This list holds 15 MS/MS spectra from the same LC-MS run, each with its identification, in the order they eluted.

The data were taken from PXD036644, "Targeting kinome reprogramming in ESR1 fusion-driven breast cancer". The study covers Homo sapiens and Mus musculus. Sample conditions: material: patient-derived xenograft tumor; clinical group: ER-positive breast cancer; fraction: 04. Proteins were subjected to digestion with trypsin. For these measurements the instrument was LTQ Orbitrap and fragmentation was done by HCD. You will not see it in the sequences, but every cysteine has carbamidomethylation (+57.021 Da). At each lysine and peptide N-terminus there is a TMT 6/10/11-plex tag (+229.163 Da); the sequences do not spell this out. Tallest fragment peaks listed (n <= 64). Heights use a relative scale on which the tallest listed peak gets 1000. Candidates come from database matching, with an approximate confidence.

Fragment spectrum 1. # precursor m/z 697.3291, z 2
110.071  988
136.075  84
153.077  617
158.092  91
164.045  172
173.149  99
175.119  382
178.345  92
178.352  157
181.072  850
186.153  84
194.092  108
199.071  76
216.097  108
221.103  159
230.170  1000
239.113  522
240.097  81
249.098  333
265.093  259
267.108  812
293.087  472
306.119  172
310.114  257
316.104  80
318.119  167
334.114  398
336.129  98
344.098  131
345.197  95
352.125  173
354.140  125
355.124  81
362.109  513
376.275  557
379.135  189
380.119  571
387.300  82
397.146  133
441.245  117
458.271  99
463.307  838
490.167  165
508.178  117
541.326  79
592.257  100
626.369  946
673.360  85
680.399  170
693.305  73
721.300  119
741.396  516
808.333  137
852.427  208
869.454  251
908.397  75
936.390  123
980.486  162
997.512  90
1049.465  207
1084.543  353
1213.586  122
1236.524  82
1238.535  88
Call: DSCESQPSVR
Certainty: good
Bonds covered: 6 of 9 | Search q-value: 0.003 | Measured neutral mass: 1392.644 Da
Fragment matches: 158.092 (y(1)-NH3); 175.119 (y(1)); 230.170 (tag ion); 345.197 (b(1)); 441.245 (y(4)-NH3); 458.271 (y(4)); 592.257 (b(3)); 673.360 (y(6)); 693.305 (a(4)); 721.300 (b(4)); 808.333 (b(5)); 908.397 (a(6)); 936.390 (b(6)); 1049.465 (y(9))

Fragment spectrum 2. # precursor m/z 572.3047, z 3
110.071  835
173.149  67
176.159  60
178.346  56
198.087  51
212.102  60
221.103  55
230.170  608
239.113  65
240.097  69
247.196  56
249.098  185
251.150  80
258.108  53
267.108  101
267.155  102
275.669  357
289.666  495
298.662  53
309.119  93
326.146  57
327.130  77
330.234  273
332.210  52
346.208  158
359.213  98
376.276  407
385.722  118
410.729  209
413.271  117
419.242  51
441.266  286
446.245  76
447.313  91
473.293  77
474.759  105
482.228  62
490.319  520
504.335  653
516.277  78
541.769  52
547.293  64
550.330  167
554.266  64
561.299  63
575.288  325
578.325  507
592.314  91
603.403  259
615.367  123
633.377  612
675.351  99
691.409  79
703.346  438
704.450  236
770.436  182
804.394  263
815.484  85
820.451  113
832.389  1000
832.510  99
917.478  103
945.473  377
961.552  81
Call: ESEQELHEGAK
Certainty: firm
Bonds covered: 10 of 10 | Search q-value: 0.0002 | Measured neutral mass: 1713.892 Da
Fragment matches: 110.071 (Imm-H); 230.170 (tag ion); 239.113 (int(HE-CO)); 240.097 (int(EQ-H2O)); 249.098 (int(HE-H2O)); 251.150 (int(LH)); 258.108 (int(EQ)); 267.108 (int(HE)); 359.213 (b(1)); 376.276 (y(1)); 385.722 (y(5)++); 446.245 (b(2)); 447.313 (y(2)); 504.335 (y(3)); 541.769 (b(7)++); 547.293 (a(3)); 575.288 (b(3)); 615.367 (y(4)-H2O); 633.377 (y(4)); 675.351 (a(4)); 703.346 (b(4)); 770.436 (y(5)); 804.394 (a(5)); 832.389 (b(5)); 917.478 (a(6)); 945.473 (b(6))

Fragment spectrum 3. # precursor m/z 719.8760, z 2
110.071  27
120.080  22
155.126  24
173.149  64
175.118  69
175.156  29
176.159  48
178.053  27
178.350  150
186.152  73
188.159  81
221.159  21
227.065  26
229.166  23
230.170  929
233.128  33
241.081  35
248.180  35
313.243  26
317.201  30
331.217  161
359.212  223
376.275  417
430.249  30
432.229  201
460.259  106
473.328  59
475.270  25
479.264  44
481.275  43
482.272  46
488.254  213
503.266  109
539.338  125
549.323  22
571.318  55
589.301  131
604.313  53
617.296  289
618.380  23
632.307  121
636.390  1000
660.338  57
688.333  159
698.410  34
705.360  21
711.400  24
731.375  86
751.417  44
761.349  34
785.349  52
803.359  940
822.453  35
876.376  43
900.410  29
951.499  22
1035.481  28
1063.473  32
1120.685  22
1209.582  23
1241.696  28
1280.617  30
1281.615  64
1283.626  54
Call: EEEADPYK
Certainty: firm
Bonds covered: 7 of 7 | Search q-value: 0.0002 | Measured neutral mass: 1437.737 Da
Fragment matches: 230.170 (tag ion); 331.217 (a(1)); 359.212 (b(1)); 376.275 (y(1)); 460.259 (a(2)); 488.254 (b(2)); 539.338 (y(2)); 589.301 (a(3)); 617.296 (b(3)); 618.380 (y(3)-H2O); 636.390 (y(3)); 660.338 (a(4)); 688.333 (b(4)); 751.417 (y(4)); 785.349 (b(5)-H2O); 803.359 (b(5)); 822.453 (y(5)); 900.410 (b(6)); 951.499 (y(6)); 1035.481 (a(7)); 1063.473 (b(7))

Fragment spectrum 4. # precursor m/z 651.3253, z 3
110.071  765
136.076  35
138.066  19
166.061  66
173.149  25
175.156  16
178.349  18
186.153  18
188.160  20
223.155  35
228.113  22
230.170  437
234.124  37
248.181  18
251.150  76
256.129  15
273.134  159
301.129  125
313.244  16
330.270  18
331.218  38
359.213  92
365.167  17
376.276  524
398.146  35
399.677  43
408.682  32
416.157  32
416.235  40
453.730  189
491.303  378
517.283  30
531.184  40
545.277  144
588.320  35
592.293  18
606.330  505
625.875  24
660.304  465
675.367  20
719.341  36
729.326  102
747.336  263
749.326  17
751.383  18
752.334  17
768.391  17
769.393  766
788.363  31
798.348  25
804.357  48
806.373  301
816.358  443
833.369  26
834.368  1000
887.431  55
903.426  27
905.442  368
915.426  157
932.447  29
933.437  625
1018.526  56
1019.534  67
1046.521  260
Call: EGEDSSVIHYDDK
Certainty: firm
Bonds covered: 12 of 12 | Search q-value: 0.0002 | Measured neutral mass: 1950.954 Da
Fragment matches: 110.071 (Imm-H); 136.076 (Imm-Y); 223.155 (int(IH-CO)); 230.170 (tag ion); 251.150 (int(IH)); 273.134 (int(HY-CO)); 301.129 (int(HY)); 331.218 (a(1)); 359.213 (b(1)); 376.276 (y(1)); 416.157 (int(HYD)); 416.235 (b(2)); 453.730 (y(5)++); 491.303 (y(2)); 517.283 (a(3)); 531.184 (int(HYDD)); 545.277 (b(3)); 588.320 (y(3)-H2O); 592.293 (b(9)++); 606.330 (y(3)); 660.304 (b(4)); 719.341 (a(5)); 729.326 (b(5)-H2O); 747.336 (b(5)); 751.383 (y(4)-H2O); 769.393 (y(4)); 806.373 (a(6)); 816.358 (b(6)-H2O); 834.368 (b(6)); 905.442 (a(7)); 915.426 (b(7)-H2O); 933.437 (b(7)); 1018.526 (a(8)); 1019.534 (y(6)); 1046.521 (b(8))

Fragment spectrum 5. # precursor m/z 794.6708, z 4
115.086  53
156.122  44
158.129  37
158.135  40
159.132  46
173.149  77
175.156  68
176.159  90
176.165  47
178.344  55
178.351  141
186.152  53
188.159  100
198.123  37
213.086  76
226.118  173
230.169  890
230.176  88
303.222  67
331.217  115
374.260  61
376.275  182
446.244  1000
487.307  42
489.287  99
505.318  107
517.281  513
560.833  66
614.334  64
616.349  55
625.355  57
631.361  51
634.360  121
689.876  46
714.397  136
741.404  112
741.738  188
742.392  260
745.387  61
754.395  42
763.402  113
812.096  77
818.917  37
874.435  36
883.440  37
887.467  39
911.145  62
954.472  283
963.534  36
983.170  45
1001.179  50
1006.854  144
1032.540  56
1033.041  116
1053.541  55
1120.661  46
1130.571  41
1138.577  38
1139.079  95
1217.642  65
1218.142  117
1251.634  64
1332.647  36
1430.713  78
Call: TDAPQPDVKEEEEEKEEEK
Certainty: firm
Bonds covered: 17 of 18 | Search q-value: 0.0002 | Measured neutral mass: 3174.654 Da
Fragment matches: 198.123 (int(PQ-CO)); 213.086 (int(PD)); 226.118 (int(PQ)); 230.169 (tag ion); 303.222 (a(1)); 331.217 (b(1)); 376.275 (y(1)); 446.244 (b(2)); 487.307 (y(2)-H2O); 489.287 (a(3)); 505.318 (y(2)); 517.281 (b(3)); 560.833 (y(5)++); 614.334 (b(4)); 616.349 (y(3)-H2O); 625.355 (y(6)++); 634.360 (y(3)); 689.876 (y(7)++); 714.397 (a(5)); 741.404 (y(12)+++); 741.738 (y(12)+++ M+1); 742.392 (b(5)); 745.387 (y(4)-H2O); 754.395 (y(8)++); 763.402 (y(4)); 812.096 (y(14)+++); 818.917 (y(9)++); 874.435 (y(10)-H2O++); 883.440 (y(10)++); 954.472 (b(7)); 1053.541 (b(8)); 1120.661 (y(5)); 1217.642 (y(14)++); 1218.142 (y(14)++ M+1)

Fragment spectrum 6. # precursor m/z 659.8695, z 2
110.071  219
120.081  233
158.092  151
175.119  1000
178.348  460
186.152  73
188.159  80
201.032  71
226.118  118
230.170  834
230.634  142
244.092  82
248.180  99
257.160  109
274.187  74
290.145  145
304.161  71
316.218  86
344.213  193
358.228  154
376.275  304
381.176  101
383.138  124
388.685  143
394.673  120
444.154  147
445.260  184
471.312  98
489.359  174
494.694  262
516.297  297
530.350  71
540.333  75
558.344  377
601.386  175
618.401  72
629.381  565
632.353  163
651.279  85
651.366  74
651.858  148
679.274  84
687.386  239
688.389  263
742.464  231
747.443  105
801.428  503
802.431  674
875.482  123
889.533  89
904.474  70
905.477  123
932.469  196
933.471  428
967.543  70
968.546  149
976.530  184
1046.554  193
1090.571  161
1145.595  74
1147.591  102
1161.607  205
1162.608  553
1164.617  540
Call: NTLENMLVR
Certainty: firm
Bonds covered: 8 of 8 | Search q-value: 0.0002 | Measured neutral mass: 1317.724 Da
Fragment matches: 158.092 (y(1)-NH3); 175.119 (y(1)); 230.170 (tag ion); 257.160 (y(2)-NH3); 274.187 (y(2)); 316.218 (a(1)); 344.213 (b(1)); 445.260 (b(2)); 530.350 (a(3)); 540.333 (b(3)-H2O); 558.344 (b(3)); 632.353 (y(5)); 687.386 (b(4)); 801.428 (b(5)); 904.474 (a(6)); 932.469 (b(6))

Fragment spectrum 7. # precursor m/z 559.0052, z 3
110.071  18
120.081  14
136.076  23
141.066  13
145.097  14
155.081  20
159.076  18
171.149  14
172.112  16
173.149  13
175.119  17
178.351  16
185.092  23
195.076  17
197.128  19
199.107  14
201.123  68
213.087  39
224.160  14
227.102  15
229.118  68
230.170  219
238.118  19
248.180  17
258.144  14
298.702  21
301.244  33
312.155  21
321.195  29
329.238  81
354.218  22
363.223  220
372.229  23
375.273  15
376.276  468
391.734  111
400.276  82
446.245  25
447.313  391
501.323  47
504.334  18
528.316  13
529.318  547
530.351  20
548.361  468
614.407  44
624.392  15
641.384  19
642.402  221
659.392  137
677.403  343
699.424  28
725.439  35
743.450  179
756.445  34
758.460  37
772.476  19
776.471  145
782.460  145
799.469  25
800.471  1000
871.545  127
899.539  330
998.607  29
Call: VAEITGVVETAK
Certainty: firm
Bonds covered: 11 of 11 | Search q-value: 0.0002 | Measured neutral mass: 1673.994 Da
Fragment matches: 141.066 (int(TG-H2O)); 159.076 (int(TG)); 201.123 (int(VE-CO)); 224.160 (y(2)++); 229.118 (int(VE)); 230.170 (tag ion); 258.144 (int(TGV)); 301.244 (a(1)); 329.238 (b(1)); 376.276 (y(1)); 400.276 (b(2)); 447.313 (y(2)); 501.323 (a(3)); 529.318 (b(3)); 530.351 (y(3)-H2O); 548.361 (y(3)); 614.407 (a(4)); 624.392 (b(4)-H2O); 642.402 (b(4)); 659.392 (y(4)-H2O); 677.403 (y(4)); 725.439 (b(5)-H2O); 743.450 (b(5)); 758.460 (y(5)-H2O); 772.476 (a(6)); 776.471 (y(5)); 782.460 (b(6)-H2O); 800.471 (b(6)); 871.545 (a(7)); 899.539 (b(7)); 998.607 (b(8))

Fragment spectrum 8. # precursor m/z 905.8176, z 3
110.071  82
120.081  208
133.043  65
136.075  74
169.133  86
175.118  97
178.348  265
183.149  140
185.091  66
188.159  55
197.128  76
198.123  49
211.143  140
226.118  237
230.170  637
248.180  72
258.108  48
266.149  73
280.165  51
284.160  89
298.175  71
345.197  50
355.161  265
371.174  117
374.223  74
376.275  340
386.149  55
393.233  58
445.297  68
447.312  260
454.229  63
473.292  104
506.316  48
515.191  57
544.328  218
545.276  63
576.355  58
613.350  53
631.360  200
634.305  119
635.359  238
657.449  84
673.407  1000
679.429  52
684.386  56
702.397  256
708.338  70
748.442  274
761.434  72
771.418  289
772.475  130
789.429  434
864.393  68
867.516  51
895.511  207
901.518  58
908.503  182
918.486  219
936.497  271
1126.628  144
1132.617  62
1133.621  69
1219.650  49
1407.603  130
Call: GSVASASFPVSPLCPQEVPEAK
Certainty: firm
Bonds covered: 16 of 21 | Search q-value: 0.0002 | Measured neutral mass: 2714.431 Da
Fragment matches: 120.081 (Imm-F); 133.043 (Imm-C(cam)); 169.133 (int(PV-CO)); 183.149 (int(PL-CO)); 185.091 (int(SP)); 197.128 (int(PV)); 198.123 (int(PQ-CO)); 211.143 (int(PL)); 226.118 (int(PQ)); 230.170 (tag ion); 258.108 (int(QE)); 266.149 (int(PVS-H2O)); 280.165 (y(3)-NH3++); 284.160 (int(PVS)); 298.175 (int(SPL)); 355.161 (int(PQE)); 371.174 (int(PLC)); 374.223 (b(2)); 376.275 (y(1)); 386.149 (int(CPQ)); 445.297 (a(3)); 447.312 (y(2)); 454.229 (int(PQEV)); 473.292 (b(3)); 515.191 (int(CPQE)); 544.328 (b(4)); 576.355 (y(3)); 613.350 (b(5)-H2O); 631.360 (b(5)); 673.407 (y(4)); 684.386 (b(6)-H2O); 702.397 (b(6)); 761.434 (a(7)); 771.418 (b(7)-H2O); 772.475 (y(5)); 789.429 (b(7)); 901.518 (y(6)); 908.503 (a(8)); 918.486 (b(8)-H2O); 936.497 (b(8)); 1126.628 (y(8)); 1132.617 (b(10)); 1133.621 (b(10) M+1); 1219.650 (b(11))

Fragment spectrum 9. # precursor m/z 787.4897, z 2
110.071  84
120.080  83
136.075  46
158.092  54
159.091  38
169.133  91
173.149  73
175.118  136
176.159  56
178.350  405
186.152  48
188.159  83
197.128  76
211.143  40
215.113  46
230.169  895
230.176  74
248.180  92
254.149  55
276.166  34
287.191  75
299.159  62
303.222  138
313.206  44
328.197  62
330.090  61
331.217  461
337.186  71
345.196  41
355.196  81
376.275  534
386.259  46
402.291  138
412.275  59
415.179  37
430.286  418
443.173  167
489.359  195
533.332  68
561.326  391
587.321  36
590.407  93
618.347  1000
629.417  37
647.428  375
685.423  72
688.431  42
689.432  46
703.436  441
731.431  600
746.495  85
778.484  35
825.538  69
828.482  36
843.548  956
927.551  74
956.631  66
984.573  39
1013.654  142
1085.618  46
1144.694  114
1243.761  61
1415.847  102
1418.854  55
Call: TVMGLPVGTLK
Certainty: firm
Bonds covered: 10 of 10 | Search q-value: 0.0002 | Measured neutral mass: 1572.965 Da
Fragment matches: 169.133 (int(PV-CO)); 197.128 (int(PV)); 211.143 (int(LP)); 230.169 (tag ion); 254.149 (int(PVG)); 303.222 (a(1)); 331.217 (b(1)); 355.196 (int(PVGT)); 376.275 (y(1)); 402.291 (a(2)); 412.275 (b(2)-H2O); 430.286 (b(2)); 489.359 (y(2)); 533.332 (a(3)); 561.326 (b(3)); 590.407 (y(3)); 618.347 (b(4)); 629.417 (y(4)-H2O); 647.428 (y(4)); 703.436 (a(5)); 731.431 (b(5)); 746.495 (y(5)); 778.484 (precursor-H2O++); 825.538 (y(6)-H2O); 828.482 (b(6)); 843.548 (y(6)); 927.551 (b(7)); 956.631 (y(7)); 984.573 (b(8)); 1013.654 (y(8)); 1085.618 (b(9)); 1144.694 (y(9)); 1243.761 (y(10))

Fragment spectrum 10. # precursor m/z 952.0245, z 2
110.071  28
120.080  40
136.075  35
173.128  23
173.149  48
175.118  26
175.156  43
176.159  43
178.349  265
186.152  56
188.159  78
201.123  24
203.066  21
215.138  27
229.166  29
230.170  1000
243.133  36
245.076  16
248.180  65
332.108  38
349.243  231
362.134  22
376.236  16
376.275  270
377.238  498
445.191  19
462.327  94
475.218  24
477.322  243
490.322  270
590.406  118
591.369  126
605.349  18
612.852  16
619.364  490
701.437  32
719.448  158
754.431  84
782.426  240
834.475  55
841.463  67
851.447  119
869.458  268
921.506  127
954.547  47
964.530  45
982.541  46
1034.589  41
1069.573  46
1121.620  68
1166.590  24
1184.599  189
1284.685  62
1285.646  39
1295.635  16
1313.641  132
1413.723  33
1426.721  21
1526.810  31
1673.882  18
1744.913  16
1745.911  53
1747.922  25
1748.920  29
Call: FLEYSISDEITK
Certainty: firm
Bonds covered: 11 of 11 | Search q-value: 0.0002 | Measured neutral mass: 1902.034 Da
Fragment matches: 120.080 (Imm-F); 136.075 (Imm-Y); 173.128 (int(SI-CO)); 201.123 (int(SI)); 203.066 (int(SD)); 215.138 (int(IT)); 230.170 (tag ion); 243.133 (int(LE)); 245.076 (int(DE)); 332.108 (int(SDE)); 349.243 (a(1)); 376.275 (y(1)); 377.238 (b(1)); 445.191 (int(ISDE)); 462.327 (a(2)); 477.322 (y(2)); 490.322 (b(2)); 590.406 (y(3)); 591.369 (a(3)); 619.364 (b(3)); 701.437 (y(4)-H2O); 719.448 (y(4)); 754.431 (a(4)); 782.426 (b(4)); 834.475 (y(5)); 841.463 (a(5)); 851.447 (b(5)-H2O); 869.458 (b(5)); 921.506 (y(6)); 954.547 (a(6)); 964.530 (b(6)-H2O); 982.541 (b(6)); 1034.589 (y(7)); 1069.573 (b(7)); 1121.620 (y(8)); 1166.590 (b(8)-H2O); 1184.599 (b(8)); 1284.685 (y(9)); 1285.646 (a(9)); 1295.635 (b(9)-H2O); 1313.641 (b(9)); 1413.723 (y(10)); 1426.721 (b(10)); 1526.810 (y(11))

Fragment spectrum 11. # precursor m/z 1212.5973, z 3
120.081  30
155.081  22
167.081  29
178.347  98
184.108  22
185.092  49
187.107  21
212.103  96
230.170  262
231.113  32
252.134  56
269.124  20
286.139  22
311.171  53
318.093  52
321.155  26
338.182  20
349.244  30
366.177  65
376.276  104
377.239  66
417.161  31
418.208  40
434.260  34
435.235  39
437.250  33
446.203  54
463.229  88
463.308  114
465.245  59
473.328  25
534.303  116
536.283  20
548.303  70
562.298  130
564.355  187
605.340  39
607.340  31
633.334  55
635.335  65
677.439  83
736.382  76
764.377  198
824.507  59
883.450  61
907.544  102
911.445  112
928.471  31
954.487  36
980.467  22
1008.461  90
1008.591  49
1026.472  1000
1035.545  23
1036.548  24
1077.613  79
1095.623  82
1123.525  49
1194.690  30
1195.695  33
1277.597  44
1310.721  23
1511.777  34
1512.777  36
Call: FGNSEFDPPGPNVATTTVSDDVSM(+15.99)TFITSK
Certainty: good
Bonds covered: 14 of 29 | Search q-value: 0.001 | Measured neutral mass: 3634.770 Da
Fragment matches: 120.081 (Imm-F); 155.081 (int(PG)); 184.108 (int(PN-CO)); 187.107 (int(VS)); 212.103 (int(PN)); 230.170 (tag ion); 252.134 (int(PPG)); 269.124 (int(GPN)); 311.171 (int(PNV)); 318.093 (int(SDD)); 349.244 (a(1)); 366.177 (int(PGPN)); 376.276 (y(1)); 377.239 (b(1)); 417.161 (int(VSDD)); 434.260 (b(2)); 463.229 (int(PPGPN)); 463.308 (y(2)); 465.245 (int(PGPNV)); 536.283 (int(PGPNVA)); 548.303 (b(3)); 562.298 (int(PPGPNV)); 564.355 (y(3)); 607.340 (a(4)); 635.335 (b(4)); 677.439 (y(4)); 736.382 (a(5)); 764.377 (b(5)); 824.507 (y(5)); 883.450 (a(6)); 907.544 (y(6)-H2O); 911.445 (b(6)); 1008.461 (b(7)-H2O); 1008.591 (y(7)-CH4SO); 1026.472 (b(7)); 1095.623 (y(8)-CH4SO); 1123.525 (b(8)); 1194.690 (y(9)-CH4SO); 1195.695 (y(9)-CH4SO M+1); 1277.597 (b(10)); 1511.777 (y(12)-CH4SO); 1512.777 (y(12)-CH4SO M+1)

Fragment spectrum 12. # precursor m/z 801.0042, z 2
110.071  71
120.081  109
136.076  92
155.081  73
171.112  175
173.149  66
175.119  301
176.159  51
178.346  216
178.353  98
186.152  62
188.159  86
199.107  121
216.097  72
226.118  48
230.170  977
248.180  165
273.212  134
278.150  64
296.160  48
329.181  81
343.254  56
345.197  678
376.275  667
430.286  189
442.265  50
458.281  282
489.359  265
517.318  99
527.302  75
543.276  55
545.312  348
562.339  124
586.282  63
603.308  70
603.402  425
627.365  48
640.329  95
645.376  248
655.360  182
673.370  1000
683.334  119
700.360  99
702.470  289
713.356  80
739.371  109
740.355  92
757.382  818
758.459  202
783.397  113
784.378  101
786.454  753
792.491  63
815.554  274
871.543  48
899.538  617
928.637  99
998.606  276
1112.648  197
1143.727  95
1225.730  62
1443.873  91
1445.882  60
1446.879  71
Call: DLSQILVNIK
Certainty: firm
Bonds covered: 9 of 9 | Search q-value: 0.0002 | Measured neutral mass: 1599.994 Da
Fragment matches: 216.097 (int(SQ)); 230.170 (tag ion); 329.181 (int(LSQ)); 345.197 (b(1)); 376.275 (y(1)); 430.286 (a(2)); 442.265 (int(LSQI)); 458.281 (b(2)); 489.359 (y(2)); 517.318 (a(3)); 527.302 (b(3)-H2O); 545.312 (b(3)); 603.402 (y(3)); 645.376 (a(4)); 655.360 (b(4)-H2O); 673.370 (b(4)); 702.470 (y(4)); 758.459 (a(5)); 786.454 (b(5)); 792.491 (precursor-NH3++); 815.554 (y(5)); 871.543 (a(6)); 899.538 (b(6)); 928.637 (y(6)); 998.606 (b(7)); 1112.648 (b(8)); 1143.727 (y(8)); 1225.730 (b(9))

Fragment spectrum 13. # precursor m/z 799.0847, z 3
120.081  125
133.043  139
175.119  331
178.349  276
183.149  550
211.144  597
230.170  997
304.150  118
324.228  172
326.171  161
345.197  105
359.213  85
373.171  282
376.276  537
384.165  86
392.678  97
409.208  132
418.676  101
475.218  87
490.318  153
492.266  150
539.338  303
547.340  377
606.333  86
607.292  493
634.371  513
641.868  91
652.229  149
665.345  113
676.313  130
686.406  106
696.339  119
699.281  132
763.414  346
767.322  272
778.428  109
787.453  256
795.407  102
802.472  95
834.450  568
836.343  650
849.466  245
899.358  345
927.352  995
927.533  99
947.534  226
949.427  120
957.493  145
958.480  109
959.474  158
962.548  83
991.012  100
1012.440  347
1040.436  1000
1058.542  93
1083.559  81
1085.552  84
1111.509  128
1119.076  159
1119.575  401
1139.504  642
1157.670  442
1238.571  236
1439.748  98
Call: DFDCCLVVPLIAESGNK
Certainty: firm
Bonds covered: 15 of 16 | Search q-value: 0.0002 | Measured neutral mass: 2394.232 Da
Fragment matches: 120.081 (Imm-F); 133.043 (Imm-C(cam)); 183.149 (int(PL-CO)); 211.144 (int(PL)); 230.170 (tag ion); 324.228 (int(PLI)); 345.197 (b(1)); 376.276 (y(1)); 490.318 (y(2)); 492.266 (b(2)); 547.340 (y(3)); 607.292 (b(3)); 634.371 (y(4)); 763.414 (y(5)); 767.322 (b(4)); 834.450 (y(6)); 899.358 (a(5)); 927.352 (b(5)); 947.534 (y(7)); 1012.440 (a(6)); 1040.436 (b(6)); 1111.509 (a(7)); 1139.504 (b(7)); 1157.670 (y(9)); 1238.571 (b(8))

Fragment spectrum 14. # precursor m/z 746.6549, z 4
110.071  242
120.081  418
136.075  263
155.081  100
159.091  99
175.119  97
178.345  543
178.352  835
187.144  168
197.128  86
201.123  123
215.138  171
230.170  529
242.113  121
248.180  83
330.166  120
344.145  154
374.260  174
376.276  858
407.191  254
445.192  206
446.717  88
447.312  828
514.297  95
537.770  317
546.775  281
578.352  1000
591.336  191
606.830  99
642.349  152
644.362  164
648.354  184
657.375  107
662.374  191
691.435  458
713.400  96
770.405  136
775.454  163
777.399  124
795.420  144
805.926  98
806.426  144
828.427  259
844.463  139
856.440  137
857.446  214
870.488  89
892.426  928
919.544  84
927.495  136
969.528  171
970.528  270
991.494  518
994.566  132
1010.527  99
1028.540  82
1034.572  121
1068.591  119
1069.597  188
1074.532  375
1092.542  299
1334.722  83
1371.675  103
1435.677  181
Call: RQDNVQELAQQAIHEFQETLK
Certainty: good
Bonds covered: 6 of 20 | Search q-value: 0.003 | Measured neutral mass: 2982.590 Da
Fragment matches: 110.071 (Imm-H); 120.081 (Imm-F); 230.170 (tag ion); 376.276 (y(1)); 606.830 (b(8)++); 642.349 (b(9)++); 770.405 (b(11)++); 805.926 (b(12)++); 806.426 (b(12)++ M+1); 970.528 (b(6))
Looks chimeric with: M(+15.99)TLADDVTLDDLIMAK/3 at m/z 747.07, with 447.312 (y(2)); 578.352 (y(3)); 591.336 (b(3)); 662.374 (b(4)); 691.435 (y(4)); 777.399 (b(5)); 892.426 (b(6)); 919.544 (y(6)); 991.494 (b(7)); 1034.572 (y(7)); 1092.542 (b(8)); 1435.677 (b(11))

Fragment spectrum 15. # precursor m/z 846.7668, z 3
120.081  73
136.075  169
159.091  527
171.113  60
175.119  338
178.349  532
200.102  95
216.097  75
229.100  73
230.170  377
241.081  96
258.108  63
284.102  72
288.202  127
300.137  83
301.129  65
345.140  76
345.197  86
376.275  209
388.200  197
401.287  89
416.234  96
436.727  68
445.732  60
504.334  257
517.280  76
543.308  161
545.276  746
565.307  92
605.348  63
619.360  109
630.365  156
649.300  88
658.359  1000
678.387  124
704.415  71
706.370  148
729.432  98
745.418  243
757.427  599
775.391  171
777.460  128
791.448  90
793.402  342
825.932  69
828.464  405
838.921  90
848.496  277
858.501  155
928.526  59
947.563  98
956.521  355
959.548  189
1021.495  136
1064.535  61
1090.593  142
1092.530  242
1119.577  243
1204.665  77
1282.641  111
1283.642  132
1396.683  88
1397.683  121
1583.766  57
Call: DAELVAQWNYCTLSQEILR
Certainty: firm
Bonds covered: 16 of 18 | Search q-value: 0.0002 | Measured neutral mass: 2537.279 Da
Fragment matches: 136.075 (Imm-Y); 159.091 (Imm-W); 171.113 (int(VA)); 175.119 (y(1)); 200.102 (int(AQ)); 216.097 (int(SQ)); 230.170 (tag ion); 258.108 (int(QE)); 288.202 (y(2)); 301.129 (int(WN)); 345.140 (int(SQE)); 345.197 (b(1)); 401.287 (y(3)); 416.234 (b(2)); 517.280 (a(3)); 545.276 (b(3)); 630.365 (a(4)); 658.359 (b(4)); 729.432 (a(5)); 745.418 (y(6)); 757.427 (b(5)); 828.464 (b(6)); 858.501 (y(7)); 928.526 (a(7)); 956.521 (b(7)); 959.548 (y(8)); 1119.577 (y(9)); 1282.641 (y(10)); 1283.642 (y(10) M+1); 1396.683 (y(11)); 1397.683 (y(11) M+1)
Looks chimeric with: QGQYSPMAIEEQVAVIYAGVR/3 at m/z 846.78, with 543.308 (b(3)); 565.307 (y(5)); 678.387 (y(6)); 706.370 (b(4)); 777.460 (y(7)); 793.402 (b(5)); 848.496 (y(8)); 947.563 (y(9)); 1021.495 (b(7)); 1092.530 (b(8)); 1204.665 (y(11))